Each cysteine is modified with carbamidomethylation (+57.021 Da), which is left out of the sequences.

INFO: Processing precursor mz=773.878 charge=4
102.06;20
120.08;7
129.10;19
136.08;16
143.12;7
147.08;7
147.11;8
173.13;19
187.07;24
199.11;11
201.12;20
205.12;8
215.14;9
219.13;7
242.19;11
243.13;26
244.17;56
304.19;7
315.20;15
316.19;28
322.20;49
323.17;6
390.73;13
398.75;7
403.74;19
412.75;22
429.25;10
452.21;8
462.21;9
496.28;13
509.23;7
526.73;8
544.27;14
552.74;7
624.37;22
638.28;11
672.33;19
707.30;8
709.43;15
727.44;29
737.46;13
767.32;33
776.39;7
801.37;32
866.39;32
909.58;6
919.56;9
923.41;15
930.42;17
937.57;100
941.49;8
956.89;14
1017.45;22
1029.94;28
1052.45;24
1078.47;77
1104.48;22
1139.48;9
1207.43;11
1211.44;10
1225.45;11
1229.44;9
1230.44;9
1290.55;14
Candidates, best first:
1) SILKPSTPIPPQEGEEVGESSEEQDNAPK: 99%
Modified residues: none
Molecular formula: C131H210N34O52
Monoisotopic mass: 3091.4833 Da
Cleavages seen: 16 of 28
Protein match: Tight junction protein 2 (TJP2, Q9UDY2)
Position in protein: 1048-1076
Observed mass: 3091.483 Da
Order not fixed by the main ion series: S1-I2, L3-T7, P11-V17, G18-E19
Fragment ions:
ion	m/z
y1	147.11
y2	244.17
y3	315.20
y4	429.25
y5	544.27
y6	672.33
y7	801.37
y8	930.42
y9	1017.45
y9²⁺	509.23
y10	1104.48
y10²⁺	552.74
y12	1290.55
y19²⁺	1029.94
y20²⁺	1078.47
b2	201.12
b7	727.44
b8²⁺	412.75
b9	937.57
y1-H2O	129.10
b7-H2O	709.43
b8-H2O²⁺	403.74
b9-H2O	919.56
a2	173.13
a9	909.58
internal EG	187.07
internal TP	199.11
internal LK	242.19
internal PPQ	323.17
internal PPQE	452.21
internal PSTPI	496.28
internal PPQEGE	638.28
imm(E)	102.06

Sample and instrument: The sample derives from Homo sapiens. For digestion, trypsin was used. Fragmented by HCD.